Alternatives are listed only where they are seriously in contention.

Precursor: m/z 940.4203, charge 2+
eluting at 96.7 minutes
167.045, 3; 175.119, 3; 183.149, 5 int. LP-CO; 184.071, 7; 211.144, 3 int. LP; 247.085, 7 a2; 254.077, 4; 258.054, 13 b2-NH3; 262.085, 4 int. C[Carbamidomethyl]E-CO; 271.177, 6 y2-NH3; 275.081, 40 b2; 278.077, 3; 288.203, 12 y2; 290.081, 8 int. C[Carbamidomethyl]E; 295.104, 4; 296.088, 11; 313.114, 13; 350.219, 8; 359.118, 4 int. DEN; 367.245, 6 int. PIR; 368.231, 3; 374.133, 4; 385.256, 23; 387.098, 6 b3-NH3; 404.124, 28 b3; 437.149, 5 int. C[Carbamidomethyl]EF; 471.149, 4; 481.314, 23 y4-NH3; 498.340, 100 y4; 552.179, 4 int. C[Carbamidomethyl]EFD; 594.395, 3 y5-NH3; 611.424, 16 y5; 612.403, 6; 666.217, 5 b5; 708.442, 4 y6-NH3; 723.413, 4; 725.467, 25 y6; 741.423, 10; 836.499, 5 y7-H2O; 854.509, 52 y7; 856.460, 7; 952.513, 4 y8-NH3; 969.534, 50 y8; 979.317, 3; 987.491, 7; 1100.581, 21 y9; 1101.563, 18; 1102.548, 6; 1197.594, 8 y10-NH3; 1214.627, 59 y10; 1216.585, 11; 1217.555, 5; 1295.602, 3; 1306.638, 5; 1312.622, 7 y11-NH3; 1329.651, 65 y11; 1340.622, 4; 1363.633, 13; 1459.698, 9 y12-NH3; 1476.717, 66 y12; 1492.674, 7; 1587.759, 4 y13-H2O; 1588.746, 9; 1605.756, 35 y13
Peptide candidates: {"NC[Carbamidomethyl]EFDNMDENLPIRI": 0.99}
Mods: carbamidomethylation on C2 | Chemical formula: C78H122N22O28S2 | Precursor error: +1.1 ppm | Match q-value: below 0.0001 | Protein match: Uncharacterized protein (g.14010, A0A1B6GST4) | Protein positions: 106-120

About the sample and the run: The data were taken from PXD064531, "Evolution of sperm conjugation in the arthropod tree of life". Recorded for this sample: organism: Cuerna striata; material: spermatostyles (pooled from several males); extract: SDS-PAGE gel slice, in-gel tryptic digest; fraction: gel slice 4. Protease for the digest: trypsin. MS instrument: Orbitrap Fusion Lumos.